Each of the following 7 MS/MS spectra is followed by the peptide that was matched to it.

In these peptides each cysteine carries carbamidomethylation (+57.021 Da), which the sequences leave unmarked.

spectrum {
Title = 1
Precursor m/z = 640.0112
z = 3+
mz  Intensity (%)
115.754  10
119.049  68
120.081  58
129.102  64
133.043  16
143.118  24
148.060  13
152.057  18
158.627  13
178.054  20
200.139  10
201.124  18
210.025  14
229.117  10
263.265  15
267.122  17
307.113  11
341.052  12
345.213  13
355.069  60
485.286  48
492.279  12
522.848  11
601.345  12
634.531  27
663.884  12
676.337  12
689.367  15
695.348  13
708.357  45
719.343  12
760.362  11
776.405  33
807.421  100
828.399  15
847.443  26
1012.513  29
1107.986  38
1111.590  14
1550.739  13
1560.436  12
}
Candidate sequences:
1. VKDDLQELAVVESFPTK | 90%
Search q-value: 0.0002; Source protein: Translation initiation factor IF-3 (infC, P0A709)
Fragment annotation: 807.421 -> y7, 129.102 -> y1-H2O, 120.081 -> immonium F, 708.357 -> y6, 1012.513 -> b9, 828.399 -> b7, 1111.590 -> b10, 345.213 -> y3, 492.279 -> y4

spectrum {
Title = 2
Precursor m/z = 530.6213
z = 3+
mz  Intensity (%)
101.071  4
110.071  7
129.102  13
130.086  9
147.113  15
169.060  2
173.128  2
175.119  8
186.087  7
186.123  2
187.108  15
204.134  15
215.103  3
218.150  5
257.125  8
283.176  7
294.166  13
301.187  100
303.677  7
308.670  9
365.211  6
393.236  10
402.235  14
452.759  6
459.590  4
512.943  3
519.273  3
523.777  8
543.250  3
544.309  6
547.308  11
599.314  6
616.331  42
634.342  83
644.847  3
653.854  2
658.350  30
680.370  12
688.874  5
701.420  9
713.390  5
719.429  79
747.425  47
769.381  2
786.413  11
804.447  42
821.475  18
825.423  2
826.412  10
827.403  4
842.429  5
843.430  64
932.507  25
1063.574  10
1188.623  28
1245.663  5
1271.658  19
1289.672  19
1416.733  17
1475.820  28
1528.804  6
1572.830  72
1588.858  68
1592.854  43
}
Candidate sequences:
1. NAALAMGLTLPQAYR | 90%
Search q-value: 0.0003; Source protein: Glutamate/aspartate import permease protein GltJ (gltJ, P0AER3)
Fragment annotation: 634.342 -> y5, 843.430 -> b9, 747.425 -> y6, 1475.820 -> y14, 826.412 -> b9-NH3, 175.119 -> y1, 257.125 -> b3, 186.087 -> b2, 101.071 -> immonium Q, 169.060 -> b2-NH3, 825.423 -> b9-H2O

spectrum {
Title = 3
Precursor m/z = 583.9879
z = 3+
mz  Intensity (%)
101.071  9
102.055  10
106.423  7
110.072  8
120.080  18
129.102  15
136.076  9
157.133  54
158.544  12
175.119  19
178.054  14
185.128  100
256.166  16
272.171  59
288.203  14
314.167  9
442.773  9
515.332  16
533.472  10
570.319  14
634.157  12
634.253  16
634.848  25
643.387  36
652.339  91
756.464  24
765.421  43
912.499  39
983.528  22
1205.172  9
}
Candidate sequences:
1. LAEPAPTGEQLQNILR | 99%
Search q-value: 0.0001; Source protein: Putative NAD(P)H nitroreductase YdjA (ydjA, P0ACY2)
Fragment annotation: 185.128 -> b2, 157.133 -> a2, 643.387 -> y5, 634.848 -> y11 2+, 756.464 -> y6, 175.119 -> y1, 515.332 -> y4, 288.203 -> y2, 102.055 -> immonium E, 314.167 -> b3, 101.071 -> immonium Q, 442.773 -> y7 2+

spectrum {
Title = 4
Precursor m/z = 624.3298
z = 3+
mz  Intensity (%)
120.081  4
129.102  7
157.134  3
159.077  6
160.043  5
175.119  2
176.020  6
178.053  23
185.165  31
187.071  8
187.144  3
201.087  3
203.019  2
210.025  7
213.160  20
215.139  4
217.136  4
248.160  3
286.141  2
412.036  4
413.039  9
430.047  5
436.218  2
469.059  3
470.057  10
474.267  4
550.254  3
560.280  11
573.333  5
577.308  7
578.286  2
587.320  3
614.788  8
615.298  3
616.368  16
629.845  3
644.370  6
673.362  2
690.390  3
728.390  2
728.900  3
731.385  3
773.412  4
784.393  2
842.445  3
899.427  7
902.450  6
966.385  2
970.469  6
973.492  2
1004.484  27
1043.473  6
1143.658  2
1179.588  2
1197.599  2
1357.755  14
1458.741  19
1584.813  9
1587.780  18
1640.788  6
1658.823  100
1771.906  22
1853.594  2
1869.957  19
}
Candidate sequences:
1. VLAEGNADEKLDPASLTK | 90%
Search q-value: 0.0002; Source protein: D-alanyl-D-alanine carboxypeptidase DacC (dacC, P08506)
Fragment annotation: 1658.823 -> y16, 185.165 -> a2, 1771.906 -> y17, 213.160 -> b2, 1458.741 -> y14, 1587.780 -> y15, 616.368 -> y6, 187.071 -> EG internal, 129.102 -> y1-H2O, 159.077 -> AS internal, 215.139 -> LT internal, 248.160 -> y2, 201.087 -> AE internal, 187.144 -> LT-CO internal, 731.385 -> y7

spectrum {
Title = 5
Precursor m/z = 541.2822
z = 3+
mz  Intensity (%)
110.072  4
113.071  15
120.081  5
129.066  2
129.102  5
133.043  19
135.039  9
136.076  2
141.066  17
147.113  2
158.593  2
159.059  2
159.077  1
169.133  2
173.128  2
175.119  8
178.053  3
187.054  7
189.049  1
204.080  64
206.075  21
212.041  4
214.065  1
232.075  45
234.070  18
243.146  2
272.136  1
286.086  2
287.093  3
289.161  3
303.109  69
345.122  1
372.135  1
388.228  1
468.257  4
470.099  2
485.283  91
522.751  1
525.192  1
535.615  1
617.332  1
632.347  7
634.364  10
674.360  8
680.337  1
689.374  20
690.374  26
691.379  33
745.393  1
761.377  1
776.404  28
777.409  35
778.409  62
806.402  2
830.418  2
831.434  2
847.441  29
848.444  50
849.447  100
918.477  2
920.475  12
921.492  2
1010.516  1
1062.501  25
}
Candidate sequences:
1. KIESYQGAAGGWGAVK | 90%
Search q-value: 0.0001; Source protein: Protein YdeP (ydeP, Q8XAX1)
Fragment annotation: 778.409 -> a7, 1062.501 -> b11, 674.360 -> y7, 129.102 -> y1-H2O, 147.113 -> y1, 136.076 -> immonium Y, 806.402 -> b7, 745.393 -> y8, 522.751 -> b11-H2O 2+, 617.332 -> y6, 535.615 -> precursor-NH3 3+

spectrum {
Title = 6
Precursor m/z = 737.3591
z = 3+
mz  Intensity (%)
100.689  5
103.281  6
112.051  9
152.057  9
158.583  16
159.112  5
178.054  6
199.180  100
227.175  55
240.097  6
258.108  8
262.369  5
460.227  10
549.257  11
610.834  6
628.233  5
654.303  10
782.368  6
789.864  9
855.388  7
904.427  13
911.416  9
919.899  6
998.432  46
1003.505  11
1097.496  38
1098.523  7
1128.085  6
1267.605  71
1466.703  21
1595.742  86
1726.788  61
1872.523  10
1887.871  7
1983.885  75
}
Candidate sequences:
1. IIEQMEAQGIVSEQGHNGNR | 99%
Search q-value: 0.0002; Source protein: DNA translocase FtsK (ftsK, Q8X5H9)
Fragment annotation: 199.180 -> a2, 1595.742 -> y15, 1983.885 -> y18, 1267.605 -> y12, 1726.788 -> y16, 227.175 -> b2, 998.432 -> y9, 1097.496 -> y10, 1466.703 -> y14, 549.257 -> y10 2+, 460.227 -> y4, 654.303 -> y6, 789.864 -> y15-NH3 2+, 911.416 -> y8, 258.108 -> EQ internal, 855.388 -> y16-NH3 2+, 782.368 -> y7, 240.097 -> EQ-H2O internal

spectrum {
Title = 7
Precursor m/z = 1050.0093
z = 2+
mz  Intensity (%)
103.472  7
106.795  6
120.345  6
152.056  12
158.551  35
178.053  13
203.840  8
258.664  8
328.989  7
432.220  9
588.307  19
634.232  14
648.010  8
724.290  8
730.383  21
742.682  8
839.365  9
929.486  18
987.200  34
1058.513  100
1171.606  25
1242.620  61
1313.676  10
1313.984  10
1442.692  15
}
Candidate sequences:
1. AATAGNGNEAAIEAQAAGVEQR | 90%
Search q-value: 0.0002; Source protein: Fumarate reductase flavoprotein subunit (frdA, P00363)
Fragment annotation: 1058.513 -> y10, 1242.620 -> y12, 1171.606 -> y11, 730.383 -> y7, 588.307 -> y5, 929.486 -> y9, 1313.676 -> y13, 839.365 -> b10-H2O, 432.220 -> y3

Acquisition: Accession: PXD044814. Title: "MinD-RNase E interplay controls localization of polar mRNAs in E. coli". Sample origin: Escherichia coli. The digest was prepared with trypsin. Which instrument? Q Exactive Plus. Processing: isotope clusters collapsed and converted to charge 1; other peaks left as measured.